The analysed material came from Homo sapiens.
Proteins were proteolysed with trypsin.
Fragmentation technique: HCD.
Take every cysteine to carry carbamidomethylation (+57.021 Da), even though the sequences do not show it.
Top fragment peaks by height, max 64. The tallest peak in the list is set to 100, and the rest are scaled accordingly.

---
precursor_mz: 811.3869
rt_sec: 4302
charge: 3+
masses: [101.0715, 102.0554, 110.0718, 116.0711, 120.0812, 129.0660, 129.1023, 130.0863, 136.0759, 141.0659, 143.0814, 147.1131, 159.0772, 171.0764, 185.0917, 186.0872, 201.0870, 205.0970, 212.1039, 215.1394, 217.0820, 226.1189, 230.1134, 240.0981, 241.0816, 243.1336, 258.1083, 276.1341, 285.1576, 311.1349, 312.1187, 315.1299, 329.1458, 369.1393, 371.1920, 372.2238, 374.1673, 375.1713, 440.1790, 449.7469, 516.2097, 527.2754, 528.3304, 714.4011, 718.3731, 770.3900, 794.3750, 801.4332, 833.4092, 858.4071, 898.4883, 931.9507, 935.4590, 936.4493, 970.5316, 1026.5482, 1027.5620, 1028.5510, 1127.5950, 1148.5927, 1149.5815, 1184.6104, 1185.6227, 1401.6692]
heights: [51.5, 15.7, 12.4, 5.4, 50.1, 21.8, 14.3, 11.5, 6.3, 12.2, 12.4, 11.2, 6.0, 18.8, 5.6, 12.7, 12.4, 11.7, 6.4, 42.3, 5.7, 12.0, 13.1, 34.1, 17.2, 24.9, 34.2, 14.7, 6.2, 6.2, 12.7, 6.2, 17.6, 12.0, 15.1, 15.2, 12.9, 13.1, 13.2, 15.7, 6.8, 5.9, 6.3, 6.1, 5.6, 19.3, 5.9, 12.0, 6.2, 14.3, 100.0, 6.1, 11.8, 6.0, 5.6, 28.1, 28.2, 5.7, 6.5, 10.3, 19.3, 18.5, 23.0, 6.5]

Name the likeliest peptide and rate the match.
LEQEAFGAADSEGTGAPSWRPQK, firm, 99%

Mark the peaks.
{"imm. Q": 101.0715, "imm. E": 102.0554, "imm. F": 120.0812, "y(1)-H2O": 129.1023, "y(1)-NH3": 130.0863, "y(1)": 147.1131, "internal TGA-H2O": 212.1039, "a(2)": 215.1394, "internal GAP": 226.1189, "internal TGA": 230.1134, "b(2)": 243.1336, "internal AAD": 258.1083, "internal AFG": 276.1341, "internal QEA-H2O": 311.1349, "internal GAAD": 315.1299, "internal QEA": 329.1458, "b(3)": 371.1920, "y(3)": 372.2238, "y(7)^2": 449.7469, "internal PSWR": 527.2754, "y(4)": 528.3304, "y(5)": 714.4011, "y(6)": 801.4332, "y(7)": 898.4883, "y(9)": 1026.5482, "y(10)": 1127.5950, "y(11)": 1184.6104, "y(11)+i": 1185.6227}